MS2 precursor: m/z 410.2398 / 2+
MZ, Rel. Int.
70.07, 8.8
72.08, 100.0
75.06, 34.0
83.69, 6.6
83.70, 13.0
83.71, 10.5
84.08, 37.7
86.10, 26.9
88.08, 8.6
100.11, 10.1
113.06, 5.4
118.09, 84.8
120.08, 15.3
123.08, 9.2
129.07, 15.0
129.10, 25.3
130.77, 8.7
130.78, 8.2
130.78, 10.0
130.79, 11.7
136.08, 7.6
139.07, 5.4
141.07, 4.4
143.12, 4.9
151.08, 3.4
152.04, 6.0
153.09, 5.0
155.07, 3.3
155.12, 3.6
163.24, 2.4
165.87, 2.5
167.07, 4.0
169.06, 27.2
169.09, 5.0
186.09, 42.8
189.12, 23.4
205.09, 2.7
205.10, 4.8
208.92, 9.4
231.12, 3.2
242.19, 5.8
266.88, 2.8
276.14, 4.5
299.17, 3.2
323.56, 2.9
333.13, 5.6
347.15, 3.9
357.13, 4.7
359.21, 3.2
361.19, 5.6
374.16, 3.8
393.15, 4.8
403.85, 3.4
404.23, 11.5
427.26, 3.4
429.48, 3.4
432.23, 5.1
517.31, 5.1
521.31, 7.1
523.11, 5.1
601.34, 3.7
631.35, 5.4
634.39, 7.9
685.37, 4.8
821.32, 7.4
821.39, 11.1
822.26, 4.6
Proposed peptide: GQLKGFAV
Match confidence: firm
Elemental formula: C38H62N10O10
Error: +0.0 ppm
Explained intensity: 55%
Bonds covered: 5 of 7
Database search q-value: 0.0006
Protein: Ribonucleoprotein PTB-binding 1 (RAVER1, Q8IY67)
Position in protein: 259-266
Organism: Homo sapiens
Neutral mass: 818.465 Da
Residues the ladder does not order: G1-Q2, G5-F6
What each peak is: y1 +V = 118.09 | y2 +A = 189.12 | y5 +KGF = 521.31 | y6 +L = 634.39 | b2 +GQ = 186.09 | b3 +L = 299.17 | b4 +K = 427.26 | b6 +GF = 631.35 | b2-NH3 = 169.06 | b7-NH3 = 685.37 | int(GF) = 205.10 | int(LK) = 242.19 | int(GFA) = 276.14 | int(KGFA) = 404.23 | immonium V = 72.08 | immonium K-NH3 = 84.08 | immonium L/I = 86.10 | immonium F = 120.08

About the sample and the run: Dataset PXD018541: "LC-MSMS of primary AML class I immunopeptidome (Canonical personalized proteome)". Sample organism: Homo sapiens. The sample: material: leukemic blasts; clinical group: acute myeloid leukemia; extract: MHC class I peptides. There was no protease digestion in this experiment. Tandem mass spectra were obtained on Q Exactive HF.